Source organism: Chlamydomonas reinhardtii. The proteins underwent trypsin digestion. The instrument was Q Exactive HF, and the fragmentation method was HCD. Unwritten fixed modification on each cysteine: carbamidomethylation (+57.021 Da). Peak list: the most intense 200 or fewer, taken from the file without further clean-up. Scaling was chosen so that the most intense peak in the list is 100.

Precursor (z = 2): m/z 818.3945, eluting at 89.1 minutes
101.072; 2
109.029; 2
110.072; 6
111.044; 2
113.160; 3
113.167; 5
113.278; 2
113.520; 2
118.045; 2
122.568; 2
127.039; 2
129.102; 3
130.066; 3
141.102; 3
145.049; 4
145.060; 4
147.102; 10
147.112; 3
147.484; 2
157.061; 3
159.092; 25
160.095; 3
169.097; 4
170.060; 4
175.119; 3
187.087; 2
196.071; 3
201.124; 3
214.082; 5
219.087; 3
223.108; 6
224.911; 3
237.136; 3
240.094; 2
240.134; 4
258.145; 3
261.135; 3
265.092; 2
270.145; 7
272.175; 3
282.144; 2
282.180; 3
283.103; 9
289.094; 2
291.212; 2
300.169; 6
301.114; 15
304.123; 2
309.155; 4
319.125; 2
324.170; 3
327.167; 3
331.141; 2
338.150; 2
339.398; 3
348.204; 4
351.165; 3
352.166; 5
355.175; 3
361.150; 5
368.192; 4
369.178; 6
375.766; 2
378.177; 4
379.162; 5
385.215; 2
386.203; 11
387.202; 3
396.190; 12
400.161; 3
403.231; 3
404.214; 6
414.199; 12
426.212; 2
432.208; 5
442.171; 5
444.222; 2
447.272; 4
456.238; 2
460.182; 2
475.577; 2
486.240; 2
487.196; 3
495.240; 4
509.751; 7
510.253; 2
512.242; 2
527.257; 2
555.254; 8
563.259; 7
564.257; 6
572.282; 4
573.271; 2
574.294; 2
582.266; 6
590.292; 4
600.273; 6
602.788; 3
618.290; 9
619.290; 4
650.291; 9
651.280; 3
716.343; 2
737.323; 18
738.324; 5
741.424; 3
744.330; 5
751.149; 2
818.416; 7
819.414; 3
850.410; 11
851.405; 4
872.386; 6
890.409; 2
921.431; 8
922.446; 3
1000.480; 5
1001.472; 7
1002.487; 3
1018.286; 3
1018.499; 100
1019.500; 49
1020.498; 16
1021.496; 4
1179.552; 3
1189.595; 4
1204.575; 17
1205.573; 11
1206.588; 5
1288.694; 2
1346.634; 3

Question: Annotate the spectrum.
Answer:
m/z 147.11: y1 +K
m/z 403.23: y3 +QQ
m/z 563.26: y4 +C
m/z 650.29: y5 +S
m/z 737.32: y6 +S
m/z 850.41: y7 +L
m/z 1018.50: y9 +PA
m/z 509.75: y9(2+)
m/z 1204.58: y10 +W
m/z 602.79: y10(2+)
m/z 145.06: b2 +GS
m/z 319.13: b4 +SS
m/z 432.21: b5 +L
m/z 618.29: b6 +W
m/z 129.10: y1-H2O
m/z 258.15: y2-NH3
m/z 386.20: y3-NH3
m/z 1000.48: y9-H2O
m/z 1001.47: y9-NH3
m/z 214.08: b3-H2O
m/z 301.11: b4-H2O
m/z 414.20: b5-H2O
m/z 600.27: b6-H2O
m/z 404.21: a5
m/z 590.29: a6
m/z 141.10: int(PA-CO)
m/z 169.10: int(PA)
m/z 201.12: int(SL)
m/z 272.18: int(LW-CO)
m/z 282.18: int(PAL)
m/z 289.09: int(CQ)
m/z 300.17: int(LW)
m/z 355.18: int(WPA)
m/z 387.20: int(SLW)
m/z 101.07: Q immonium
m/z 159.09: W immonium
m/z 160.10: W immonium+i
m/z 510.25: y9(2+)+i
m/z 619.29: b6+i
m/z 738.32: y6+i
m/z 1019.50: y9+i
m/z 1020.50: y9+2i
m/z 1021.50: y9+3i
m/z 1205.57: y10+i

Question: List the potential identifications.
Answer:
#1 GSSSLWPALSSCQQK: confident, 99%

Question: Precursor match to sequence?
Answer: From the calculated m/z, 818.3934, an error of +1.3 ppm follows.